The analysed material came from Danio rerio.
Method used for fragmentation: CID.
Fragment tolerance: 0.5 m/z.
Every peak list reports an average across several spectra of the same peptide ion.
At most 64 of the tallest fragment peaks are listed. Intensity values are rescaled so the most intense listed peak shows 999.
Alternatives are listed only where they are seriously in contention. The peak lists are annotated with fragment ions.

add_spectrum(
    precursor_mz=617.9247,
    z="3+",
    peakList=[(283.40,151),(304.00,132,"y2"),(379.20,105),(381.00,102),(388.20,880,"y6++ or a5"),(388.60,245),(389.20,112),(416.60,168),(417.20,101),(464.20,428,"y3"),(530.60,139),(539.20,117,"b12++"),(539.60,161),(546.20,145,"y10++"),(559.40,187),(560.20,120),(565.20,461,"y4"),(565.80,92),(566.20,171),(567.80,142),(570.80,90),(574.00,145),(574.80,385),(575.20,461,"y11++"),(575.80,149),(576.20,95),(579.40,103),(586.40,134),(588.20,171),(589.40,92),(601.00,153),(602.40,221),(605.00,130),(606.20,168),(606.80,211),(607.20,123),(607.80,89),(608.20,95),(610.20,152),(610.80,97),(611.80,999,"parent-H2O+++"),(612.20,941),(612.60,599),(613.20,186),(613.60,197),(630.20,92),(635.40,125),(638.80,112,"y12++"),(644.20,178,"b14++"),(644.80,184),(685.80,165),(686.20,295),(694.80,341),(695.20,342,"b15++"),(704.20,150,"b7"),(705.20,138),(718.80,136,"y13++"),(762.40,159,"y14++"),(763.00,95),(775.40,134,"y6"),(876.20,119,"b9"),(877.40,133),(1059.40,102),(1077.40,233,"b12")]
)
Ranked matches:
  GGVDSC(cam)QGDSGGPLTC(cam)ER [99%]
Molecular formula: C70H114N24O31S2; Theoretical neutral mass: 1850.7523 Da; Share of listed intensity explained: 38%; Backbone bonds with an ion: 10 of 17; Stretches of unproven order: G1-D4, S10-G12, P13-L14, E17-R18